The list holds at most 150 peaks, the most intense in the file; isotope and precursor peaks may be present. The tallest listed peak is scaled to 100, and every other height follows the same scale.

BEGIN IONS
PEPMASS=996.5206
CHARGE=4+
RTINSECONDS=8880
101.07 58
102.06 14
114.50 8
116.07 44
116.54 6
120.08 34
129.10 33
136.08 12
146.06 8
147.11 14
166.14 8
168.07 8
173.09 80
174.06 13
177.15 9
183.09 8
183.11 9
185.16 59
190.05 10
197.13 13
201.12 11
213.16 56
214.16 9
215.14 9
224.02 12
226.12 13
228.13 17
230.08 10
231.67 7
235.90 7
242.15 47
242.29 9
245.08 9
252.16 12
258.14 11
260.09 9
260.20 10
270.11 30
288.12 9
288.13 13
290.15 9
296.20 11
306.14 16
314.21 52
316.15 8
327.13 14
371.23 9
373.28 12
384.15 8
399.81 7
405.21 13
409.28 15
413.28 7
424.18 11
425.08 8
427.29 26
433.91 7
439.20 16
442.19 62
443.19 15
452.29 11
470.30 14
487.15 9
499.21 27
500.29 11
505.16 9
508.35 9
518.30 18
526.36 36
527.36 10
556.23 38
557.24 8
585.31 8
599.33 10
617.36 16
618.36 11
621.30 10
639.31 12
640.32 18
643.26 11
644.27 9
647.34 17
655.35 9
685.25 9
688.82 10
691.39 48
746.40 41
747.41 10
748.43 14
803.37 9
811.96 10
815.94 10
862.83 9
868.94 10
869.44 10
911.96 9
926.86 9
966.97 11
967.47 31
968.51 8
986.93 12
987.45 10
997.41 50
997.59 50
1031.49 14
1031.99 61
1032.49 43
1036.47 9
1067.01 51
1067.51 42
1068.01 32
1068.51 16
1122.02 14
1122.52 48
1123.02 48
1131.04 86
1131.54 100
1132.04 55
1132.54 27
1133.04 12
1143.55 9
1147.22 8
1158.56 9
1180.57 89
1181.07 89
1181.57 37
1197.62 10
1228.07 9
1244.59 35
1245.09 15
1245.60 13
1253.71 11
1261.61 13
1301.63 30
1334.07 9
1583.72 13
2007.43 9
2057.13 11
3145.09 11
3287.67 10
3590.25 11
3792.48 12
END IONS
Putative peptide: LVTLVQEKNDLQLQVQAESENLLDAEERC(cam)DQLIK with an M+1 precursor
ID confidence: 90%
Could also be: nothing close
Calculated monoisotopic mass: 3981.0365 Da
Intensity explained: 52%
Cleavages seen: 17 of 33
Source protein: Myosin-3 (MYH3, P11055)
Protein positions: 878-911
Measured neutral mass: 3982.053 Da (M+1 peak)
Ion assignments: 1131.54 y_19 2+ 13C; 1180.57 y_20 2+; 1181.07 y_20 2+ 13C; 1131.04 y_19 2+; 1031.99 y_17 2+ 13C; 185.16 a_2; 101.07 Q immonium; 213.16 b_2; 1132.04 y_19 2+ 13C2; 314.21 b_3; 1067.01 y_18 2+; 1123.02 y_19-NH3 2+ 13C; 1122.52 y_19-NH3 2+; 691.39 b_12 2+; 1032.49 y_17 2+ 13C2; 1067.51 y_18 2+ 13C; 1181.57 y_20 2+ 13C2; 526.36 b_5; 1244.59 y_21 2+; 129.10 y_1-H2O; 1068.01 y_18 2+ 13C2; 967.47 y_16 2+ 13C; 270.11 internal AES-H2O; 1132.54 y_19 2+ 13C3; 427.29 b_4; 1068.51 y_18 2+ 13C3; 409.28 b_4-H2O; 1245.09 y_21 2+ 13C; 102.06 E immonium; 1031.49 y_17 2+; 1122.02 y_19-H2O 2+; 147.11 y_1; 1261.61 y_10; 1245.60 y_21 2+ 13C2; 373.28 y_3; 296.20 b_3-H2O; 966.97 y_16 2+; 1253.71 b_11; 260.20 y_2; 527.36 b_5 13C; 811.96 b_14 2+; 688.82 y_11 2+; 288.12 internal AES; 214.16 b_2 13C; 508.35 b_5-H2O; 413.28 internal VTLV

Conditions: Species of origin: Homo sapiens. Sample details: method: strong cation exchange fractionation; extract: strong cation exchange peptide fraction; fraction: SCX fraction 3. Proteins were digested with trypsin. Precursor fragmentation: HCD.